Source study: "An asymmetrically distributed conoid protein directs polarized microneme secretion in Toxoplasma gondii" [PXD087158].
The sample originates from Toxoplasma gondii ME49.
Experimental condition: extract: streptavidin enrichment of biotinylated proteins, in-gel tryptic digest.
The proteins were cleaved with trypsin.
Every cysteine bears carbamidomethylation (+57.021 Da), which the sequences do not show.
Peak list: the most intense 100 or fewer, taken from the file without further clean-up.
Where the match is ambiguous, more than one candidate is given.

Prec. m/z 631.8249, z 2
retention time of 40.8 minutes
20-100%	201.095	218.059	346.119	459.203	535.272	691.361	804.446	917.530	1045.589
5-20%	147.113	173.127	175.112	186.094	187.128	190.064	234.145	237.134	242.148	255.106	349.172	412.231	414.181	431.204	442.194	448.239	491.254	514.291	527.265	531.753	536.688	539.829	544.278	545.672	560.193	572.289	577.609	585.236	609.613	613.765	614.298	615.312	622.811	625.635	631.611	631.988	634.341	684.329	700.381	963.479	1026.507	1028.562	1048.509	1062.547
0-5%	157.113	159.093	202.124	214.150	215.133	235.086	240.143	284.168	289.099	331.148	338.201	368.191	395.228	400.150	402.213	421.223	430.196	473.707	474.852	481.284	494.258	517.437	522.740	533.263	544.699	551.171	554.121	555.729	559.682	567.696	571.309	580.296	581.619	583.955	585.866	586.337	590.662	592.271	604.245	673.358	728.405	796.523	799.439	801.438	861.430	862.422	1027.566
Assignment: GCQLLGVSVDSK
Estimated confidence: firm, 99%
Mods: only the fixed ones; Monoisotopic mass: 1261.6336 Da; Error: +1.3 ppm; Matched intensity: 51%; Protein's organism: Toxoplasma gondii; Observed mass: 1261.635 Da; Residues whose order the peaks leave open: G1-C2
Interpreted peaks: [(147.11, "y1"), (190.06, "a2"), (218.06, "b2"), (234.15, "y2"), (289.10, "internal-CQ"), (346.12, "b3"), (349.17, "y3"), (431.20, "a4"), (448.24, "y4"), (459.20, "b4"), (514.29, "y10-18^2"), (535.27, "y5"), (572.29, "b5"), (634.34, "y6"), (673.36, "y7-18"), (691.36, "y7"), (804.45, "y8"), (917.53, "y9"), (1028.56, "y10-17"), (1045.59, "y10")]